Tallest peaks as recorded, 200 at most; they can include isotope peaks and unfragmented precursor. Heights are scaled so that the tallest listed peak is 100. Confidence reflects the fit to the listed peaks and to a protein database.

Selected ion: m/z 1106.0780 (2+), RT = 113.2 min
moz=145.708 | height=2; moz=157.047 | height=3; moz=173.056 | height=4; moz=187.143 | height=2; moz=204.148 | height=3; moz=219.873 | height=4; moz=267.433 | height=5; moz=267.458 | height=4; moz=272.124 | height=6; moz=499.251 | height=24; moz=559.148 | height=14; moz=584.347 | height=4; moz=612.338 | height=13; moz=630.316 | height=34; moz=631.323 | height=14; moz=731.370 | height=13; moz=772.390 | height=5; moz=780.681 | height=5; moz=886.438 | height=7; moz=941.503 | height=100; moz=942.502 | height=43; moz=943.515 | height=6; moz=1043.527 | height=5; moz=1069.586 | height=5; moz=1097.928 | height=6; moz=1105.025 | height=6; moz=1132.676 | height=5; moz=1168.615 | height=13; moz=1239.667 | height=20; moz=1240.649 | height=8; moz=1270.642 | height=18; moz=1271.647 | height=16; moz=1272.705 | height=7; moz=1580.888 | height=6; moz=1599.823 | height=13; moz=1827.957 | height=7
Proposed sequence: [Carbamyl]-EVIGGLC[Carbamidomethyl]SLANIPLTPETQR (90%)
Modified residues: carbamylation on the N-terminus and carbamidomethylation on C7
Formula: C94H159N27O32S
Monoisotopic mass: 2210.1365 Da
Explained intensity: 75%
Bond coverage: 9 of 19
Protein: Transcription factor AP-4 (TFAP4, Q01664)
Protein positions: 23-42
Taxon: Homo sapiens
Measured neutral mass: 2210.141 Da
Order taken from the database: I3-G5, C7-L9, N11-I12, P13-L14, P16-R20
Peaks accounted for:
* 941.503 = y8
* 942.502 = y8 isotope
* 630.316 = y5
* 499.251 = b5
* 1239.667 = y11
* 1270.642 = b12
* 1271.647 = b12 isotope
* 631.323 = y5 isotope
* 731.370 = y6
* 1599.823 = y14
* 612.338 = b6
* 1168.615 = y10
* 272.124 = b2
* 1043.527 = b10
* 173.056 = b1

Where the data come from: The sample originates from Homo sapiens. Experimental condition: strain: NB4; material: cells; medium: RPMI-1640; method: label-free nanoLC-MS/MS, Q Exactive, Top10 HCD. Protein cleavage by trypsin. Spectra were acquired by HCD fragmentation.